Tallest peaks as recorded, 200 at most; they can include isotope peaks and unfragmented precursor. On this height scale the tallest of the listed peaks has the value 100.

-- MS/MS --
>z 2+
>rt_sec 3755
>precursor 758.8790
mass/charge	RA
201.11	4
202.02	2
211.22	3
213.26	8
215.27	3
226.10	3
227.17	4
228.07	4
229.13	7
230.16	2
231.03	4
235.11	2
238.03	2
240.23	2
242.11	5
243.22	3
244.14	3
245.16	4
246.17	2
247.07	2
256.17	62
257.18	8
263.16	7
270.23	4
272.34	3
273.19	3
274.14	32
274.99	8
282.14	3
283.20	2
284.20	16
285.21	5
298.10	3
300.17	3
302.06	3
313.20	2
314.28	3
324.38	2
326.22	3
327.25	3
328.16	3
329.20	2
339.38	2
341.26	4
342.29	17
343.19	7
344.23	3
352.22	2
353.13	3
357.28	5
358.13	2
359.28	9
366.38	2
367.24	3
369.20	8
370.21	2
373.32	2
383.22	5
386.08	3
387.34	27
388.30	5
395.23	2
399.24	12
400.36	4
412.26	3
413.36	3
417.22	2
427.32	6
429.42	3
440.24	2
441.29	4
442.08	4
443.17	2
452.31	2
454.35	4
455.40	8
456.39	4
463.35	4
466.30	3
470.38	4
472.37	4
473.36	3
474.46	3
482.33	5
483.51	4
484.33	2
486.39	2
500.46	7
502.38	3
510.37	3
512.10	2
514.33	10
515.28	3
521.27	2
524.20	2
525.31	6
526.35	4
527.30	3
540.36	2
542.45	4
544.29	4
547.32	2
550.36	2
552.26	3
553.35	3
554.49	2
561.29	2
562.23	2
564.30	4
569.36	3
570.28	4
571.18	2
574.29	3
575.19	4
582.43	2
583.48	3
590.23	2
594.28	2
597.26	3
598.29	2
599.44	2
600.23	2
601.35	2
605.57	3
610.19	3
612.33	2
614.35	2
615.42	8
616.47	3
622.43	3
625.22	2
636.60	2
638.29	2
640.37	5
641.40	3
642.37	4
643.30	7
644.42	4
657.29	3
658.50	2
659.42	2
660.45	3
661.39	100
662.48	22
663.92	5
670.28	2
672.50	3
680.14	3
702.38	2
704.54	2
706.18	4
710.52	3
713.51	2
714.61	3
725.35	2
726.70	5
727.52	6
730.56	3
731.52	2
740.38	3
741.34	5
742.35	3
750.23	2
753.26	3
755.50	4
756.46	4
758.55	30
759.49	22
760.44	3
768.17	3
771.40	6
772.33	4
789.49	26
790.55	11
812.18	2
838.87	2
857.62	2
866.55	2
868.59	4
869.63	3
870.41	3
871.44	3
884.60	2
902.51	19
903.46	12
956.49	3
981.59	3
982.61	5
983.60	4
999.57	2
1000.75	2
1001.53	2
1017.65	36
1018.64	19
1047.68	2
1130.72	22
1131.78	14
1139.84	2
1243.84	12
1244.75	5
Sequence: SSVLIDIKPWDDE
Confidence in the match: 99%
Modified residues: none; Formula: C68H105N15O24; Theoretical neutral mass: 1515.7457 Da; Mass error: -1.5 ppm; Bond coverage: 9 of 12; Precursor neutral mass: 1515.743 Da; Termini: one end was not made by the enzyme
Identified fragments: b3-H2O at 256.17, y2 at 263.16, b3 at 274.14, a4 at 359.28, b4 at 387.34, b4 isotope at 388.30, b5 at 500.46, y4 at 564.30, b6 at 615.42, b6 isotope at 616.47, y5 at 661.39, y5 isotope at 662.48, b7-H2O at 710.52, y6 at 789.49, y6 isotope at 790.55, y7 at 902.51, y7 isotope at 903.46, y8 at 1017.65, y8 isotope at 1018.64, y9 at 1130.72, y9 isotope at 1131.78, b10 at 1139.84, y10 at 1243.84, y10 isotope at 1244.75

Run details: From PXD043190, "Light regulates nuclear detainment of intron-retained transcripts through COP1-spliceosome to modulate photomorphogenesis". The sample under study is from Arabidopsis thaliana. Experimental condition: genotype: DCS4 overexpression (Flag tag); treatment: immunoprecipitation bait DCS4 (Flag tag). Digestion enzyme: trypsin. Data were collected with HCD fragmentation on Orbitrap Fusion. MS2 resolution: low (0.5 m/z tolerance).